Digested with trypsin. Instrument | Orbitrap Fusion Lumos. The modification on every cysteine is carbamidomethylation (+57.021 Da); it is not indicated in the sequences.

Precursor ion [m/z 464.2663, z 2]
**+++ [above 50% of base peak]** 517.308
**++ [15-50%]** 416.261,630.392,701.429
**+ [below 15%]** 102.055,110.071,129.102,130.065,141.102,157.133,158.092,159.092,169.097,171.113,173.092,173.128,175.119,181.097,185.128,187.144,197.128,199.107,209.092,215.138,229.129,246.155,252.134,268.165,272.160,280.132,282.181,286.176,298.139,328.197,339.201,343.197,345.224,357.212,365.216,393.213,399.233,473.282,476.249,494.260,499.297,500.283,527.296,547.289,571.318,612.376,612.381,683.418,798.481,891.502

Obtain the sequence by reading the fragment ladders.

Neutral mass 926.518 Da (precursor m/z 464.2663, 2+).

y series (read from the C-terminus; start 19.018, water plus a proton):
y1 175.119: +156.101 = R
y2 246.155: +71.036 = A
y3 345.224: +99.069 = V
y4 416.261: +71.037 = A
y5 517.308: +101.047 = T
y6 630.392: +113.084 = L/I
y7 701.429: +71.037 = A
y8 798.481: +97.052 = P
Last y -> MH+ (whole peptide): 129.04 = E

Matched to EPALTAVAR, 926.519 Da calc. The masses do not tell L from I, so that choice is not read from the ladders.

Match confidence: 99%
Marked peaks:
- 102.055: a1
- 141.102: int. PA-28
- 157.133: int. AL-28
- 158.092: y1-17
- 169.097: int. PA
- 171.113: int. AV
- 173.092: int. TA
- 175.119: y1
- 185.128: int. AL
- 187.144: int. LT-28
- 197.128: int. LT-18
- 199.107: a2
- 209.092: b2-18
- 215.138: int. LT
- 229.129: y2-17
- 246.155: y2
- 268.165: int. ALT-18
- 272.160: int. TAV
- 280.132: b3-18
- 282.181: int. PAL
- 286.176: int. ALT
- 298.139: b3
- 328.197: y3-17
- 343.197: int. TAVA
- 345.224: y3
- 357.212: int. ALTA
- 393.213: b4-18
- 399.233: y4-17
- 416.261: y4
- 494.260: b5-18
- 499.297: y5-18
- 500.283: y5-17
- 517.308: y5
- 612.381: y6-18
- 630.392: y6
- 683.418: y7-18
- 701.429: y7
- 798.481: y8